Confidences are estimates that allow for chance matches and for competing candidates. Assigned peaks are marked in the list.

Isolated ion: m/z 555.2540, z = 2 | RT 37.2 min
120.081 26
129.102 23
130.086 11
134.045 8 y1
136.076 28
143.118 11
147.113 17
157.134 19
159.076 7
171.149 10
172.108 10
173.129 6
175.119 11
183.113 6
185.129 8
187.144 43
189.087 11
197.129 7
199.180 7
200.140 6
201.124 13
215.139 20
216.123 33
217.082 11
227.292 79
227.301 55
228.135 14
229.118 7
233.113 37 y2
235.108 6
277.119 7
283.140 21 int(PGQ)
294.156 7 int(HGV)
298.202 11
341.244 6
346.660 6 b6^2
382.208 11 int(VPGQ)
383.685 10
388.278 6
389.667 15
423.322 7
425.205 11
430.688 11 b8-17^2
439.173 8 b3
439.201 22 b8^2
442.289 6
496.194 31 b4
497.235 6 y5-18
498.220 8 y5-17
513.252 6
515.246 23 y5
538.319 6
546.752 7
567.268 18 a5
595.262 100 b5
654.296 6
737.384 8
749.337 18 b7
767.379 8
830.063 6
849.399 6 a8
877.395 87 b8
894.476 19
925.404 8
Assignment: DWHGVPGQVD (confident)
Modified residues: none
Elemental formula: C49H68N14O16
Explained intensity: 40%
Bonds covered: 7 of 9
Species: Homo sapiens
Precursor neutral mass: 1108.493 Da
Peptide ends: one end was not made by the enzyme

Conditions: The sample under study is from Homo sapiens. Protein digestion was performed with trypsin. Fragment spectra were generated by HCD and measured on Orbitrap Exploris 480.